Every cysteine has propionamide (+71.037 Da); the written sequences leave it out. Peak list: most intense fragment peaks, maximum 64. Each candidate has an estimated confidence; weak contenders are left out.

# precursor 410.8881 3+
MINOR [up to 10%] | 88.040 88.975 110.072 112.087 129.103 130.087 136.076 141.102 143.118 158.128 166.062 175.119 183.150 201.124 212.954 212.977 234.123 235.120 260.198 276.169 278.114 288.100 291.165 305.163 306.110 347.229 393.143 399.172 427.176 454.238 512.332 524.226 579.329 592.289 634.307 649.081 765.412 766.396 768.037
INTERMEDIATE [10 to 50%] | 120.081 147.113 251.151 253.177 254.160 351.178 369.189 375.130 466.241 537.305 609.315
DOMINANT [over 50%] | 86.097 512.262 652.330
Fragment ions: 175.119 y1 | 652.330 y4 | 765.412 y5 | 201.124 b2 | 466.241 b4 | 579.329 b5 | 305.163 y2-NH3 | 86.097 Imm-L/I | 110.072 Imm-H | 112.087 Imm-R-NH3 | 120.081 Imm-F
Leading candidate: SLQHLCRFR
Confidence: leaning, 70%
Precursor neutral mass: 1229.642 Da

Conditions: The sample is from Bos taurus. Experimental condition: strain: German Holstein; material: kidney cortex and medulla; medium: total mixed ration, 15% crude protein. Peptides were produced with trypsin as the protease. Instrument = Q Exactive HF.